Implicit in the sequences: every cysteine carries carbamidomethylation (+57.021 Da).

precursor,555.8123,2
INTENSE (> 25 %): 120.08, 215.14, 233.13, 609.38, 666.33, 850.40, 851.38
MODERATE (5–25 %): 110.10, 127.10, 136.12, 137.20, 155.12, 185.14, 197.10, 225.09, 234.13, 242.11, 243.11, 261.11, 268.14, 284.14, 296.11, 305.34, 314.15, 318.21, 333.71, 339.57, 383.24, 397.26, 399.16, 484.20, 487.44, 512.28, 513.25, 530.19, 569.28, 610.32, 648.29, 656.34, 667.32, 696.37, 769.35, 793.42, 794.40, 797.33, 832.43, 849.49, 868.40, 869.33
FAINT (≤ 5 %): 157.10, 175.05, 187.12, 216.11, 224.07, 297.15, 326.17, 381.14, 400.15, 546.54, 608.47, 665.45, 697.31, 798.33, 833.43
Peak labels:
- y1, 185.14
- a2, 233.13
- b2-H2O, 243.11
- b2, 261.11
- y2, 284.14
- y5-H2O++, 296.11
- y5++, 305.34
- b3, 318.21
- y3, 383.24
- b5-H2O, 484.20
- y4, 512.28
- y4 M+1, 513.25
- y5, 609.38
- y5 M+1, 610.32
- y6, 696.37
- y6 M+1, 697.31
- y7, 793.42
- y7 M+1, 794.40
- y8-H2O, 832.43
- y8, 850.40
- y8 M+1, 851.38
Possible identities:
1) FIGPSPEVVR[Label:13C(6)15N(4)] 99%
Modified residues: a heavy SILAC label on R10; Precursor error: -0.7 ppm; Intensity explained: 49%; Bond coverage: 8 of 9; Protein: Pyruvate carboxylase, mitochondrial (PC, P11498)

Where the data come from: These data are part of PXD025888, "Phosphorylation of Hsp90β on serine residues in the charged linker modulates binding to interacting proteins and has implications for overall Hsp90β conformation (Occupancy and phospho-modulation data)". Taxonomy: Homo sapiens. MS/MS acquired on Orbitrap Fusion. Low-resolution MS/MS; allow 0.5 m/z on fragment masses.